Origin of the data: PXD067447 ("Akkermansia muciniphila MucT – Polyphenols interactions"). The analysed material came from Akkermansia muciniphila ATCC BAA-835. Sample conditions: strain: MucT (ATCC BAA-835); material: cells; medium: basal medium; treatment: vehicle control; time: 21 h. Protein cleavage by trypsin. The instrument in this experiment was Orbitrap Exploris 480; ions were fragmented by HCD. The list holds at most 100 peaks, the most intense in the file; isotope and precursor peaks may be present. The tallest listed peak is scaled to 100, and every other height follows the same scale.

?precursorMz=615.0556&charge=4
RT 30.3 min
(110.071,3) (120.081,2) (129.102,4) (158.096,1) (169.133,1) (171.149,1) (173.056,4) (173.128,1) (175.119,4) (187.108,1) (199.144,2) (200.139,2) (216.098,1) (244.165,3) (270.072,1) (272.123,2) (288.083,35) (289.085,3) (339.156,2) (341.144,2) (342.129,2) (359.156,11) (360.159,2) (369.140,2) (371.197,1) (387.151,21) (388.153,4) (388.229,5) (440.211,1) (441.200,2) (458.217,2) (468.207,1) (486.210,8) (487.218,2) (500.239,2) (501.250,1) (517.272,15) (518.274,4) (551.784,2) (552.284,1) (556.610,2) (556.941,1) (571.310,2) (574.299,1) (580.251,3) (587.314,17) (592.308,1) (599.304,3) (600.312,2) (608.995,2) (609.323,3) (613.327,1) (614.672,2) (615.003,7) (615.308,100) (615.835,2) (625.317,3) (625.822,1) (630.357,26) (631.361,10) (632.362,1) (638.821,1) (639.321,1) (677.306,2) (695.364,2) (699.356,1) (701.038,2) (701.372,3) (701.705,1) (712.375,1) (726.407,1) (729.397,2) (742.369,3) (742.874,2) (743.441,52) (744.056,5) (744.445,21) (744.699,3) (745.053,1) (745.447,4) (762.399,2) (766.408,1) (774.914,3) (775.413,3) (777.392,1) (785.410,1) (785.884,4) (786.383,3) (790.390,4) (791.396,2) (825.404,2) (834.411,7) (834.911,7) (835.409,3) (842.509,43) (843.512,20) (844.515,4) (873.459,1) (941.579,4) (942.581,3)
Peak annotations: 834.411 is y15^2+; 834.911 is y15^2+ 13C; 785.884 is y14^2+; 790.390 is b6; 175.119 is y1; 835.409 is y15^2+ 13C2; 786.383 is y14^2+ 13C; 625.317 is y11^2+; 580.251 is b4; 791.396 is b6 13C; 762.399 is a6; 120.081 is immonium F; 339.156 is b5^2+; 551.784 is y10^2+; 556.610 is y15^3+; 825.404 is y15-18^2+; 677.306 is b5; 556.941 is y15^3+ 13C; 625.822 is y11^2+ 13C; 552.284 is y10^2+ 13C
Match: MRYEPLPSSFFAGNREELASR - 90%
Modified residues: none
Chemical formula: C108H165N31O33S
Explained intensity: 10%
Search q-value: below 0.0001
From protein: Xaa-Pro aminopeptidase (Amuc_1106, B2UR47)
Protein positions: 1-21
Species: Akkermansia muciniphila
Measured neutral mass: 2456.193 Da